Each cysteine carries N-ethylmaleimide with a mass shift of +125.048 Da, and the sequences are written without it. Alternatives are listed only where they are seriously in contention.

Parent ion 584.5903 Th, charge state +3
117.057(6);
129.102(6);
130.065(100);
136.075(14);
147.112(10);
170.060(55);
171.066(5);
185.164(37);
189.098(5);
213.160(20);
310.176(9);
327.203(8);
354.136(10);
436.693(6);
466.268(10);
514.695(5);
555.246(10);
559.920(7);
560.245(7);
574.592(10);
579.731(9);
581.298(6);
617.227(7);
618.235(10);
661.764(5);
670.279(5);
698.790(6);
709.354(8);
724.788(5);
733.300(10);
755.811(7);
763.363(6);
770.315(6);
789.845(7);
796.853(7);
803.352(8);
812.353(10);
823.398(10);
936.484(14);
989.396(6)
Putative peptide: no confident match

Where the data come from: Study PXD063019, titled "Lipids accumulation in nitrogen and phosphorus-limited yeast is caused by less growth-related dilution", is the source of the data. The study covers Yarrowia lipolytica and Rhodotorula toruloides. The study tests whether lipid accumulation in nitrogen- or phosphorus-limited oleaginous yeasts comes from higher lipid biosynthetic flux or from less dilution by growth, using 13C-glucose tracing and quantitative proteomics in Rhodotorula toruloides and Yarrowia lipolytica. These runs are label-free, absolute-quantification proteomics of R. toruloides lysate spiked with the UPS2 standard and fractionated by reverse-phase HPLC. Experimental condition: strain: IFO0880; material: cells; method: label-free data-dependent acquisition, Orbitrap Fusion Lumos. Enzyme: trypsin. Tandem mass spectra were obtained by HCD.